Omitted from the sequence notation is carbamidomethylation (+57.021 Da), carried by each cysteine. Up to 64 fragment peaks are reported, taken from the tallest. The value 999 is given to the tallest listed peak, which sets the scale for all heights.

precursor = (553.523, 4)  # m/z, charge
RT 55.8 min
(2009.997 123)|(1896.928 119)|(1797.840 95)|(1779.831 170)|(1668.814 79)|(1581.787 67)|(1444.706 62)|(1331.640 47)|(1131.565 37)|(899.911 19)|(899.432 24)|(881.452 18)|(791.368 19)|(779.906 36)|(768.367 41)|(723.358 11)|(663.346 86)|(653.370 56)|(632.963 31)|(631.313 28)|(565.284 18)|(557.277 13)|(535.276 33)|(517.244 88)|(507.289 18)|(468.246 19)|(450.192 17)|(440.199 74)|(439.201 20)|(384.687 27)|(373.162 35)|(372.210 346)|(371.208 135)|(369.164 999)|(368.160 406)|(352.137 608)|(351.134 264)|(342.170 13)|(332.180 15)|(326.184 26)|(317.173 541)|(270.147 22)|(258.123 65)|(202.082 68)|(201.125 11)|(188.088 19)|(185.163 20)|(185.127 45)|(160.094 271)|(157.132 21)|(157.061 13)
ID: SNLVESHISDFTLHYSFSK (0.99)
Modified residues: none; Molecular formula: C100H147N25O32; Matched intensity: 19%; Backbone bonds with an ion: 12 of 18; Precursor neutral mass: 2210.063 Da; Residues the ladder does not order: S1-N2, S9-D10, F11-T12, S16-K19
Peaks accounted for:
y(15)-H2O	1779.831
y(17)	2009.997
y(16)	1896.928
y(15)	1797.840
y(14)	1668.814
b(2)	202.082
y(13)	1581.787
y(12)	1444.706
y(11)	1331.640
y(6)	768.367
y(16)+++	632.963
y(5)	631.313
y(6)++	384.687
y(15)++	899.432
y(4)	468.246
y(9)++	565.284
y(7)	881.452

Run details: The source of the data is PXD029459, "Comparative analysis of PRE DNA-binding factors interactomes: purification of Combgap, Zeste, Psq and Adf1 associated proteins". Organism of origin: Drosophila melanogaster. The digesting enzyme was trypsin. Spectra from Orbitrap Fusion Lumos.